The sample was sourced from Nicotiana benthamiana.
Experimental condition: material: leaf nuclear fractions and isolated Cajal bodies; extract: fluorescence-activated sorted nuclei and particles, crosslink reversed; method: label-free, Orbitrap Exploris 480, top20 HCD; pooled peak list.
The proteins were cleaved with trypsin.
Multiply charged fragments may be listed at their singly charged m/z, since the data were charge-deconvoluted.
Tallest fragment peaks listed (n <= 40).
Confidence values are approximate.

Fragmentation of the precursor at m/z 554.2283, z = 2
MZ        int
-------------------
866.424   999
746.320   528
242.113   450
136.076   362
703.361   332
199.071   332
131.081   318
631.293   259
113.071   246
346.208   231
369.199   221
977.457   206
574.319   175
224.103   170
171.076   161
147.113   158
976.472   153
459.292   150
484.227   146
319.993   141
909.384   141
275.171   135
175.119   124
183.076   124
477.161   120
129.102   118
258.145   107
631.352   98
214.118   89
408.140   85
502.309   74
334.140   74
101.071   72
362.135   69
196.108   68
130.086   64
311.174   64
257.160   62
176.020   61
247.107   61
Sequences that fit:
#1 (+26)-DGYDFDGHR | 0.85
#2 something else | 0.15
PTMs: an acetaldehyde adduct on the N-terminus | Theoretical neutral mass: 1106.4417 Da | Precursor error: +0.3 ppm | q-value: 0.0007
Peaks accounted for: 175.119 y1 | 369.199 y3 | 484.227 y4 | 631.293 y5 | 746.320 y6 | 909.384 y7 | 199.071 b2 | 362.135 b3 | 477.161 b4 | 171.076 a2 | 334.140 a3 | 136.076 imm Y